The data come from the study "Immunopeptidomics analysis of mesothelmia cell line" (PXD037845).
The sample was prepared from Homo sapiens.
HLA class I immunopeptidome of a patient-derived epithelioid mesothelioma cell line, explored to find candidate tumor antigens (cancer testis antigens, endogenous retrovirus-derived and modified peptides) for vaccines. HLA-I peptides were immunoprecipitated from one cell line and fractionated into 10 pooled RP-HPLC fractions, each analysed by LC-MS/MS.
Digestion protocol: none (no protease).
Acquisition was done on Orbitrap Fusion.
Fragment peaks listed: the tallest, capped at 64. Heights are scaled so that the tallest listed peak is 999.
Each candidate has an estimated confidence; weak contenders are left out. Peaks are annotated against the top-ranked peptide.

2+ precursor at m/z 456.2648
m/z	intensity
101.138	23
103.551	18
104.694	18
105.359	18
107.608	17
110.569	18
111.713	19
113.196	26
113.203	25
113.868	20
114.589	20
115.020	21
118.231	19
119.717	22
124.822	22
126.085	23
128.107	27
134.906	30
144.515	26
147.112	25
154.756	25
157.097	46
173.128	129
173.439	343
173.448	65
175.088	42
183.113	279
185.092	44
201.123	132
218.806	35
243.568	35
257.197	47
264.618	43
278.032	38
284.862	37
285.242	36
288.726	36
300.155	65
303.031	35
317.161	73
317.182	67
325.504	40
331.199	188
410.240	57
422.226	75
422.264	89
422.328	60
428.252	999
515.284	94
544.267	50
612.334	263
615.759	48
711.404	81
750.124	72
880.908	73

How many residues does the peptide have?
It has 9 residues.

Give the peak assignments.
y(1) +K: 147.112
y(3) +PS: 331.199
y(4) +P: 428.252
y(5) +S: 515.284
y(6) +P: 612.334
y(7) +V: 711.404
b(2) +VT: 201.123
y(4)-H2O: 410.240
b(2)-H2O: 183.113
a(2): 173.128
internal-PS-CO: 157.097
internal-PS: 185.092

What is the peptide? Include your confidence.
VTVPSPPSK, 99%